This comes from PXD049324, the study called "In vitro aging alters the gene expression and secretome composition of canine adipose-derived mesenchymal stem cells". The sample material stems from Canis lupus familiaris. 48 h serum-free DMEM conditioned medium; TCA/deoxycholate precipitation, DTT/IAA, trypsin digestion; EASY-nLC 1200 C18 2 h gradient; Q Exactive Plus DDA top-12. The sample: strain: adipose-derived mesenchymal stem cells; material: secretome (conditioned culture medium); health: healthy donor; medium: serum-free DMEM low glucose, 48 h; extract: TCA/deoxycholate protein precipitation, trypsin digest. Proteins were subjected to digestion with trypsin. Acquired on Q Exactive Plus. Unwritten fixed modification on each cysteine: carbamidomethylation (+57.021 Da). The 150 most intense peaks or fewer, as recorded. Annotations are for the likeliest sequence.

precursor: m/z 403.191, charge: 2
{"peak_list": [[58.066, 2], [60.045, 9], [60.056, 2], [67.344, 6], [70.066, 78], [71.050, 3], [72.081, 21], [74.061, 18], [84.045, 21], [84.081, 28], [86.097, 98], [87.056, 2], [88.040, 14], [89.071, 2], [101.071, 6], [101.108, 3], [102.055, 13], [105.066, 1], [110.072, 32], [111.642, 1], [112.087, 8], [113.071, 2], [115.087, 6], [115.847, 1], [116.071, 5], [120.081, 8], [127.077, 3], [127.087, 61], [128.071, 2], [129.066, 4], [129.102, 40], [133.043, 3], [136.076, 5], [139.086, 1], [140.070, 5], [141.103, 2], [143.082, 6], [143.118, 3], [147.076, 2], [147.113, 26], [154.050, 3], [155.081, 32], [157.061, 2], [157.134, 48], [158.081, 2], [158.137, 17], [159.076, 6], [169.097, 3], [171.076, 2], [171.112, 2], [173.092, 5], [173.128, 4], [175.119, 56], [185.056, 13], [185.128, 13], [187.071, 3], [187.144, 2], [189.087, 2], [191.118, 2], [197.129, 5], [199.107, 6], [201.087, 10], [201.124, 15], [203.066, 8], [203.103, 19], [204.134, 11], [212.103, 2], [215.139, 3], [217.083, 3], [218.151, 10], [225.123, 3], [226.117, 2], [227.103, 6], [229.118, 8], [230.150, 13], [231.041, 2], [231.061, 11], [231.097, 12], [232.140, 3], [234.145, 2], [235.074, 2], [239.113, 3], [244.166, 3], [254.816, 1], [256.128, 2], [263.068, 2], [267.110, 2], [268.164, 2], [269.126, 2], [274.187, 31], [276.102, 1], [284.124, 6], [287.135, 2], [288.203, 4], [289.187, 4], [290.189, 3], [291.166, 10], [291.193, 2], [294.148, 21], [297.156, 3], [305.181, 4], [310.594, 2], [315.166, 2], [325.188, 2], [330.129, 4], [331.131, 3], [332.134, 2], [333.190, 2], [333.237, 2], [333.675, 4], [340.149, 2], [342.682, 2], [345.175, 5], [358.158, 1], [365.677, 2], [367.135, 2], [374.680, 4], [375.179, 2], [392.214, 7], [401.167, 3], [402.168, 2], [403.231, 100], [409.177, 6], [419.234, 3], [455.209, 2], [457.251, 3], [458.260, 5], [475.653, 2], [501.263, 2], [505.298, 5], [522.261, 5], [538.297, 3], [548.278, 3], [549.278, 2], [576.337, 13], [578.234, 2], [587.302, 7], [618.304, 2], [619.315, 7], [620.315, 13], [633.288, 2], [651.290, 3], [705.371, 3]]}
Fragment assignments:
86.10 → imm. L/I
70.07 → imm. P
127.09 → a2
129.10 → y1-H2O
155.08 → b2
84.08 → imm. K-NH3
147.11 → y1
84.05 → imm. E-H2O
294.15 → y2
88.04 → imm. D
102.06 → imm. E
230.15 → y2-CH4SO
587.30 → y5-CH4SO
284.12 → b3
409.18 → y3
458.26 → y4-CH4SO
345.18 → y3-CH4SO
522.26 → y4
374.68 → y6²⁺
101.11 → imm. K
633.29 → y5-H2O
340.15 → int. EID-H2O
342.68 → y6-CH4SO²⁺
256.13 → a3
375.18 → y6²⁺ 13C
365.68 → y6-H2O²⁺
358.16 → int. EID
Candidates, best first:
  GPEIDM(ox)K	0.99
PTMs: oxidation on M6
Elemental formula: C33H56N8O13S
Cleavages seen: 6 of 6
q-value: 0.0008
Likely interfering peptide: TEALSSAK (2+), giving y2 218.15, b2 231.10, y3 305.18, y4 392.21, y5 505.30, y6 576.34